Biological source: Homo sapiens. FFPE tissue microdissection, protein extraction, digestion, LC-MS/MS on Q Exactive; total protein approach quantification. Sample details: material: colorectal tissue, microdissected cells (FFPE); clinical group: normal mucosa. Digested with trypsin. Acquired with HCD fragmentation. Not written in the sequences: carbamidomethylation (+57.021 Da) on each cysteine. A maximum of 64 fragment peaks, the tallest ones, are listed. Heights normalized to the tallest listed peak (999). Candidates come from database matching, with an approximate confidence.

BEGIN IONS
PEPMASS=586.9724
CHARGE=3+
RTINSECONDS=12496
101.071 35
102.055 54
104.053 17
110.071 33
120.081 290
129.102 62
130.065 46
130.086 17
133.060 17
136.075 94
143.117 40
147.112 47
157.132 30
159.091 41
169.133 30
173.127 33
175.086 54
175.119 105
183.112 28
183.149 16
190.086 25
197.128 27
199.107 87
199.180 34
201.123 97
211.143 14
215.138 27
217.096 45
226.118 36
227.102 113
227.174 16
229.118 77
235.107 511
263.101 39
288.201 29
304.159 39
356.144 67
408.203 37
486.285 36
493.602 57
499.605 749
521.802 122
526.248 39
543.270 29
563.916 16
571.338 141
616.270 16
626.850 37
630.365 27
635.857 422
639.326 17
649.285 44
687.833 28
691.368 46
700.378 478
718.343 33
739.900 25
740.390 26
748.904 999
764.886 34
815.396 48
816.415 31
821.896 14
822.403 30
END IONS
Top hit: DFPEEVAIVEELGRR
Probability: 99%
Other contenders: none found
PTMs: none; Molecular formula: C77H123N21O26; Bonds covered: 8 of 14; Protein: Pro-glucagon (GCG, P01275); Position in protein: 131-145; Protein's organism: Homo sapiens; Neutral mass: 1757.895 Da; Order not shown by the fragments: D1-F2, I8-E10, E11-R14
Interpreted peaks:
mz,ion
748.904,y13(2+)
499.605,y13(3+)
235.107,a2
700.378,y12(2+)
635.857,y11(2+)
120.081,immonium F
571.338,y10(2+)
521.802,y9(2+)
227.102,int(PE)
175.119,y1
201.123,int(EV-CO)
199.107,int(PE-CO)
229.118,int(EV)
356.144,int(PEE)
102.055,immonium E
691.368,y12-H2O(2+)
263.101,b2
526.248,int(PEEVA)
626.850,y11-H2O(2+)
486.285,y8(2+)
630.365,y5
740.390,y13-NH3(2+)
739.900,y13-H2O(2+)